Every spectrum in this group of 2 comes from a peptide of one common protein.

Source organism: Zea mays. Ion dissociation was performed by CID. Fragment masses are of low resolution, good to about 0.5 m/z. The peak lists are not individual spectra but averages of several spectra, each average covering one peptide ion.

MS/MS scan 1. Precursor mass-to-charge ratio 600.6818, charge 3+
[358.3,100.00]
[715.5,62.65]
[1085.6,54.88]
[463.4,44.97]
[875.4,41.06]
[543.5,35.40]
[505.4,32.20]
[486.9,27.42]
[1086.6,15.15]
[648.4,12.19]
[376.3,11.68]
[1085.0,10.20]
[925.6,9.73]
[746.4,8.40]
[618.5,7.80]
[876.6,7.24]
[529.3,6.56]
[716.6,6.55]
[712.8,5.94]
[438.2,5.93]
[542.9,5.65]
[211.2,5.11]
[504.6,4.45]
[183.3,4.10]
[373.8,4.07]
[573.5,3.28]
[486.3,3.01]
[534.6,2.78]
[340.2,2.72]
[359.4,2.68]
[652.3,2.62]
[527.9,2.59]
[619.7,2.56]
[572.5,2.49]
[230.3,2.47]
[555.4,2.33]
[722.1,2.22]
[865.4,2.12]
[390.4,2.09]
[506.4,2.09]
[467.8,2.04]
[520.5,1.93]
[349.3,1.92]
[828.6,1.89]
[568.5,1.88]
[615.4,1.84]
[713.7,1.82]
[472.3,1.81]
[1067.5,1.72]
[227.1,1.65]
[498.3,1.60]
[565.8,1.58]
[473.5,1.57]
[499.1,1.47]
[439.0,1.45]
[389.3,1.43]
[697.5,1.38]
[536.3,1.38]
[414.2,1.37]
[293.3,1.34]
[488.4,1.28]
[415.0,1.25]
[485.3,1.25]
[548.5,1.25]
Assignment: (tmt)-QPQYEPLPIEK(tmt) 0.99
Annotated peaks: 358.3 (b(1) or y(1)-H2O), 376.3 (y(1)), 463.4 (y(6)²⁺), 486.9 (b(6)²⁺), 505.4 (y(2)), 506.4 (y(2)+i), 527.9 (y(7)²⁺), 543.5 (b(7)²⁺), 555.4 (a(3)), 618.5 (y(3)), 648.4 (b(9)²⁺), 715.5 (y(4)), 716.6 (y(4)+i), 722.1 (y(10)²⁺), 746.4 (b(4)), 828.6 (y(5)), 875.4 (b(5)), 876.6 (b(5)+i), 925.6 (y(6)), 1085.6 (b(7)), 1086.6 (b(7)+i)

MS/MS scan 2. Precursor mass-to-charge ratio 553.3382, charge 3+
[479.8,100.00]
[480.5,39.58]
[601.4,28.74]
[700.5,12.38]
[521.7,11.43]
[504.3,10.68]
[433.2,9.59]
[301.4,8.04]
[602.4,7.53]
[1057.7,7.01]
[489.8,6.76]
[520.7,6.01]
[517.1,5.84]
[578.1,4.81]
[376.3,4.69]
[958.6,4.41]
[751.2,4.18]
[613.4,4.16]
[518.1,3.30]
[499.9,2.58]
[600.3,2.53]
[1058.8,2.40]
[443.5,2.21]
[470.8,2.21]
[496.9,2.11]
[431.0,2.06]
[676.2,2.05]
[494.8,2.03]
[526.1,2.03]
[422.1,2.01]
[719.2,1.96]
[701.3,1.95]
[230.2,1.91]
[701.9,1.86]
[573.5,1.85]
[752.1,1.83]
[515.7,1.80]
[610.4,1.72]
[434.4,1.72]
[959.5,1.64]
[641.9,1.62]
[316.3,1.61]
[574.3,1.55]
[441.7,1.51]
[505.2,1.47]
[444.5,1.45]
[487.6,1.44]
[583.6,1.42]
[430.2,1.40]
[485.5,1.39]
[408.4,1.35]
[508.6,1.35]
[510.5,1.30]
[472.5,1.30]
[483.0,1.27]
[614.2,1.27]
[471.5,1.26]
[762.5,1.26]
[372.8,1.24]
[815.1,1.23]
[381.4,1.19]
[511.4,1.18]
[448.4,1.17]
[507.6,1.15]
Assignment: (tmt)-RTGSIVDVPAGK(tmt) 0.99
Annotated peaks: 301.4 (y(4)²⁺), 376.3 (y(1)), 433.2 (y(2)), 434.4 (y(2)+i), 470.8 (b(7)-H2O²⁺), 479.8 (b(7)²⁺), 504.3 (y(3)), 505.2 (y(3)+i), 601.4 (y(4)), 602.4 (y(4)+i), 700.5 (y(5)), 958.6 (b(7)), 959.5 (b(7)+i), 1057.7 (b(8)), 1058.8 (b(8)+i)

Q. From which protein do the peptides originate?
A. ATP synthase subunit alpha, mitochondrial (ATPA, P05494).

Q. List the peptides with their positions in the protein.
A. RTGSIVDVPAGK (92-103), QPQYEPLPIEK (433-443).

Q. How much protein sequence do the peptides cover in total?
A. They cover 5% of the protein, 23 of its 508 residues.